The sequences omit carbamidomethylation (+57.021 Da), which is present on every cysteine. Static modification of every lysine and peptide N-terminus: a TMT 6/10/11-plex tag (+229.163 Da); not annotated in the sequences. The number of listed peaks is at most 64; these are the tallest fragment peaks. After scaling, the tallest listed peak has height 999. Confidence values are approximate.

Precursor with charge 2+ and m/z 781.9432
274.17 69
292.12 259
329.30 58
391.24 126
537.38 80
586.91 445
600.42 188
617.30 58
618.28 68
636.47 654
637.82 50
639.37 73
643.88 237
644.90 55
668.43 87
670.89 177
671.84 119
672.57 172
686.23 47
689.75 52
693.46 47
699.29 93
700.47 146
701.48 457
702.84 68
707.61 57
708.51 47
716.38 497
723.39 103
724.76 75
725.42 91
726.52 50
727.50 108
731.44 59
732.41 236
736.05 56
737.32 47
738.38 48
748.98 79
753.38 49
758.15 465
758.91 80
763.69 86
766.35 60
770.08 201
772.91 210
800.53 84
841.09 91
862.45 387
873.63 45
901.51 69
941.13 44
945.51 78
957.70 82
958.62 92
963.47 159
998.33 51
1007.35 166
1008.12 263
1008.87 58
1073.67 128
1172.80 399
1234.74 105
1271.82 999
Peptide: VTGLTPFQVVCL, 0.99
Modifications: only the fixed ones
Calculated monoisotopic mass: 1561.8741 Da
Precursor error: -1.4 ppm
Cleavages seen: 7 of 11
Species: Rattus norvegicus
Precursor neutral mass: 1561.872 Da
Specificity: one end was not made by the enzyme
Fragment annotation:
274.17	y2-H2O+
292.12	y2+
329.30	b1+
391.24	y3+
600.42	b4+
618.28	y5+
701.48	b5+
772.91	parent-H2O++
862.45	y7+
963.47	y8+
1073.67	b8+
1172.80	b9+
1234.74	y11+
1271.82	b10+

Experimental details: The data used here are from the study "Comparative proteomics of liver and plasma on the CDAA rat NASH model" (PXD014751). Sample species: Rattus norvegicus. Recorded for this sample: strain: Han Wistar (RjHan:WI); time: 12 weeks on diet; diet: CDAA and CSAA animals mixed in one TMT plex. The digesting enzyme was trypsin. Acquisition: CID on Orbitrap Fusion Lumos. Fragment masses are of low resolution, good to about 0.5 m/z.